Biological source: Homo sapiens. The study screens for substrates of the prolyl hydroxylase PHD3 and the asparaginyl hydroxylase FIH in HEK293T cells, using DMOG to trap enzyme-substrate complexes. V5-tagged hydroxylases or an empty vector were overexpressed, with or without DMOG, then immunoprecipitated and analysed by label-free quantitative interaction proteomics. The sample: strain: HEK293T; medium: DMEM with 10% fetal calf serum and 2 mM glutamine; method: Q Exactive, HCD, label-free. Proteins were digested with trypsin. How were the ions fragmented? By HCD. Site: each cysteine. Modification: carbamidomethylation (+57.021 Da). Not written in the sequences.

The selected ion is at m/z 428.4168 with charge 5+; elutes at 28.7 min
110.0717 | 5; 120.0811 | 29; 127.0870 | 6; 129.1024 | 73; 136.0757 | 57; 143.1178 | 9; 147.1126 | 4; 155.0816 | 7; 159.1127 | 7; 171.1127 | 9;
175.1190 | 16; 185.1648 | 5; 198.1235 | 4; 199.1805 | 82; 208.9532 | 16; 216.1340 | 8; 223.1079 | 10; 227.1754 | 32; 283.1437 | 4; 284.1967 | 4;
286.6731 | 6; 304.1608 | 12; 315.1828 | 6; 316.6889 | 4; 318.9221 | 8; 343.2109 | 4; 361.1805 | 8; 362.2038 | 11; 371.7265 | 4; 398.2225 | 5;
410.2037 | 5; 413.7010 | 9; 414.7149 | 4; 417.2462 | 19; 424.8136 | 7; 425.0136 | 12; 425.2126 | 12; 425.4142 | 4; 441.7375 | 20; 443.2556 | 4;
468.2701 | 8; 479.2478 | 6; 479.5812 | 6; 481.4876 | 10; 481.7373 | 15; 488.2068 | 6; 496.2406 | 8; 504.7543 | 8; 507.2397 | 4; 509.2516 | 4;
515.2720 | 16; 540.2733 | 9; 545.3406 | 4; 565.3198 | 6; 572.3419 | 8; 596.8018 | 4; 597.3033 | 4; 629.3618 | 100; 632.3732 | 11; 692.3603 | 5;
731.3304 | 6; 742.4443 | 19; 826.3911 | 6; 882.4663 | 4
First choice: SKTDRDDKYFSYSKLER
Conf.: 99%
PTMs: none | Chemical formula: C93H144N26O32 | Precursor mass error: +1.7 ppm | Matched intensity: 33% | Species: Homo sapiens | Observed mass: 2137.048 Da | Order not fixed by the main ion series: S1-K2, T3-D6, D7-K8
Assigned peaks:
ion	m/z
y1	175.1190
y2	304.1608
y3	417.2462
y4	545.3406
y5	632.3732
y5++	316.6889
y6++	398.2225
y7	882.4663
y7++	441.7375
y8++	515.2720
y9++	596.8018
y11+++	479.2478
b2	216.1340
b2-H2O	198.1235
p-H2O^5	424.8136
p-NH3^5	425.0136
int. TDRD	488.2068
Imm-F	120.0811
Imm-Y	136.0757
p-NH3^5 isotope	425.2126
p-NH3^5 2nd isotope	425.4142
y11+++ isotope	479.5812
y9++ isotope	597.3033